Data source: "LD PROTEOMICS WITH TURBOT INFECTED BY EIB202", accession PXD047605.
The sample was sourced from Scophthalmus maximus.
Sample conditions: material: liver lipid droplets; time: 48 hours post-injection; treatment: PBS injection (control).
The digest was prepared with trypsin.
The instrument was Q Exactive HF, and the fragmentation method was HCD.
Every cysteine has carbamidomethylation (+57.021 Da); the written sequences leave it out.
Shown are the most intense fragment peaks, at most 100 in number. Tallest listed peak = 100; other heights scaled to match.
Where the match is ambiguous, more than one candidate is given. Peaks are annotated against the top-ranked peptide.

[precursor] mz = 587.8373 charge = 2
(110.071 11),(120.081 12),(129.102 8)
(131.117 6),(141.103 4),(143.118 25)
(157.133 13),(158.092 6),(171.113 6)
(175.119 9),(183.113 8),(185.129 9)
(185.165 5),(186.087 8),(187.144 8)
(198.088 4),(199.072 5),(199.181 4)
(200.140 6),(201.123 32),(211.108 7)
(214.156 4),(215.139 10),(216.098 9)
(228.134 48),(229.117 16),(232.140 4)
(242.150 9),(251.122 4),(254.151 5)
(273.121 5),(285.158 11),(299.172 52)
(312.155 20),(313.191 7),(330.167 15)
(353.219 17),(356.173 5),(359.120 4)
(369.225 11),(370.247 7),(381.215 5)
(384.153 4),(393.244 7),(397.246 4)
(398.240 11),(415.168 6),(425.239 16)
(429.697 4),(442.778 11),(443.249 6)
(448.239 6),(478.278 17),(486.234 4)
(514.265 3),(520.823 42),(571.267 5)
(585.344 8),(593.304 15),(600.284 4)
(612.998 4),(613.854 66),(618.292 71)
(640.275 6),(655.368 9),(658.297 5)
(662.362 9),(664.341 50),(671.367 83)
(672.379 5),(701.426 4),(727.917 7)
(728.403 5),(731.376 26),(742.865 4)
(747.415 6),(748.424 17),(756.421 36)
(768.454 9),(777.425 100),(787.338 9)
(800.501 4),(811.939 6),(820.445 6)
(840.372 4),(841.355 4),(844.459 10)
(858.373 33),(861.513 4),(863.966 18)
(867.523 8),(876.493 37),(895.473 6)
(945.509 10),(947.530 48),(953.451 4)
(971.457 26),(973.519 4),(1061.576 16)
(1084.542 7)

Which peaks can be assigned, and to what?
175.119 (y1 +R) | 232.140 (y2 +G) | 478.278 (y4 +FV) | 593.304 (y5 +D) | 664.341 (y6 +A) | 777.425 (y7 +L) | 876.493 (y8 +V) | 947.530 (y9 +A) | 1061.576 (y10 +N) | 228.134 (b2 +IN) | 299.172 (b3 +A) | 398.240 (b4 +V) | 844.459 (b8) | 158.092 (y1-NH3) | 211.108 (b2-NH3) | 381.215 (b4-NH3) | 200.140 (a2) | 370.247 (a4) | 285.158 (int. NAV) | 120.081 (imm(F))

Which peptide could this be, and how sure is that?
{"INAVLADFVGR": "90%"}
Another precursor seems to contribute: DLTLLPGMEGK/2 at m/z 587.31, with 229.117 (b2) | 330.167 (b3) | 443.249 (b4) | 618.292 (y6) | 731.376 (y7) | 945.509 (y9)